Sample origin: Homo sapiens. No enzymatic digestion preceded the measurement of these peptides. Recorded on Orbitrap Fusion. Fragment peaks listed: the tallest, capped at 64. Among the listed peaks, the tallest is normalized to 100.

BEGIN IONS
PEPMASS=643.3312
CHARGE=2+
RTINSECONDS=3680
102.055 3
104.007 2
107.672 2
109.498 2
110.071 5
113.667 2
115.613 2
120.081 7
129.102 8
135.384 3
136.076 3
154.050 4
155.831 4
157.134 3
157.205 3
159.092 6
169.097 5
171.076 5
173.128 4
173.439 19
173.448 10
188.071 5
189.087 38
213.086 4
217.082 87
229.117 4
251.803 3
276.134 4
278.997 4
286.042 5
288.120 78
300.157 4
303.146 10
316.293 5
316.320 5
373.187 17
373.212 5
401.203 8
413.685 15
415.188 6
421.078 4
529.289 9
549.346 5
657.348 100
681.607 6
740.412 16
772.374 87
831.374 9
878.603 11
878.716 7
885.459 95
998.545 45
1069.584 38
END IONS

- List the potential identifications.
  1) SEALLDQRPAW [secure, 99%]

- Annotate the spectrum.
  657.348 is y5, 885.459 is y7, 217.082 is b2, 772.374 is y6, 288.120 is b3, 998.545 is y8, 189.087 is a2, 1069.584 is y9, 373.187 is y3, 529.289 is y4, 401.203 is b4, 159.092 is imm(W), 373.212 is a4, 169.097 is internal PA, 229.117 is internal LD, 276.134 is y2, 102.055 is imm(E)

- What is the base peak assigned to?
  m/z 657.348 corresponds to y5, i.e. the last 5 residues (QRPAW), charge 1+.